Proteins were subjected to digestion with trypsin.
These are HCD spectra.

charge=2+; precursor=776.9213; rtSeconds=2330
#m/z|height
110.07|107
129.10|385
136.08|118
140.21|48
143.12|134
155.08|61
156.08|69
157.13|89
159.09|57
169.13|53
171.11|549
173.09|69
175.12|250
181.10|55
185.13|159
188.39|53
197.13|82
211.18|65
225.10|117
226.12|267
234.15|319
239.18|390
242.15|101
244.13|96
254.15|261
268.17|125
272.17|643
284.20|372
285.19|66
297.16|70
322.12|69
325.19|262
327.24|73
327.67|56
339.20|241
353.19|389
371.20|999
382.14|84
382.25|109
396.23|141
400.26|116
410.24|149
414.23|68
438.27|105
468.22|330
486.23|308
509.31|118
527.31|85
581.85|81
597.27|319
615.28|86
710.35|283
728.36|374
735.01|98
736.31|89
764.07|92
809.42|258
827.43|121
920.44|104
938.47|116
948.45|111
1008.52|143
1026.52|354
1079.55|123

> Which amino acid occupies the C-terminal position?
K (lysine).

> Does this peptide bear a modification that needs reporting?
Yes. Modification entry: deamidation on N12.

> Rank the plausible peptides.
1. VALATAAQVLEN[+0.9840]HSK (confidence 99%)

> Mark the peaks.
{"y3": 371.20, "b2": 171.11, "y3-H2O": 353.19, "y1-H2O": 129.10, "y6": 728.36, "b3": 284.20, "y9": 1026.52, "y4-H2O": 468.22, "y5-H2O": 597.27, "y2": 234.15, "y4": 486.23, "y6-H2O": 710.35, "internal-ATA-H2O": 226.12, "y7-H2O": 809.42, "internal-AL": 185.13, "y9-H2O": 1008.52, "a2": 143.12, "y10-H2O": 1079.55, "y7": 827.43, "b6-H2O": 509.31, "internal-HS": 225.10, "y8-NH3": 938.47, "immonium H": 110.07, "b5-H2O": 438.27, "internal-ATA": 244.13, "internal-AL-CO": 157.13, "y5": 615.28, "b6": 527.31, "internal-EN[+0.9840]H": 382.14, "internal-AT": 173.09, "internal-AT-H2O": 155.08}

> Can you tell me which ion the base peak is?
The signal at m/z 371.20 corresponds to y3, namely the last 3 residues (HSK), charge 1+.

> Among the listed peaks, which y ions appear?
y2, y3, y4, y5, y6, y7 and y9.

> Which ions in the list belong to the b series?
b2, b3 and b6.